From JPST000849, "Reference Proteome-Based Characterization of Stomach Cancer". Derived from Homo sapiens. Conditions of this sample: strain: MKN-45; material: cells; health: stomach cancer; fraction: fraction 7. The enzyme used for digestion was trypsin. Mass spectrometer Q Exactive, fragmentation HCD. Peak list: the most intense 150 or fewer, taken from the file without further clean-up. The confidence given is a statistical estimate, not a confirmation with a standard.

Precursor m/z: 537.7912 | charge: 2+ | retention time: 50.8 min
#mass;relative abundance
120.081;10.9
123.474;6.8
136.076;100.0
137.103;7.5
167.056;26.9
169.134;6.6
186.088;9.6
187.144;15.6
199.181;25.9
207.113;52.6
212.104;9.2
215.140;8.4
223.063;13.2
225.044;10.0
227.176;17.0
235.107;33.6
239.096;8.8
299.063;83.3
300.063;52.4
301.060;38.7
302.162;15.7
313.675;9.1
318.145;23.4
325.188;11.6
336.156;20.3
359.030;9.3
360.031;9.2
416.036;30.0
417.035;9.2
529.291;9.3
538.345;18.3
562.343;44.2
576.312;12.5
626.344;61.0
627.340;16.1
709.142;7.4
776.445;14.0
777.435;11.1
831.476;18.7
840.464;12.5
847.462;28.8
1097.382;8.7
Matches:
  YATLPNIM(ox)K(+8) - 0.99
Theoretical neutral mass: 1073.5671 Da
Cleavages seen: 5 of 8
From protein: Electron transfer flavoprotein subunit beta (ETFB, P38117)
Position in protein: 192-200
Order taken from the database: Y1-A2, N6-I7, M8-K9
Peaks accounted for:
mz,ion
136.076,Y immonium
187.144,int TL-CO
207.113,a2
212.104,int PN
215.140,int TL
235.107,b2
302.162,y2
313.675,y5 2+
318.145,b3-H2O
325.188,int LPN
336.156,b3
529.291,y4
562.343,y5-CH4SO
626.344,y5
840.464,y7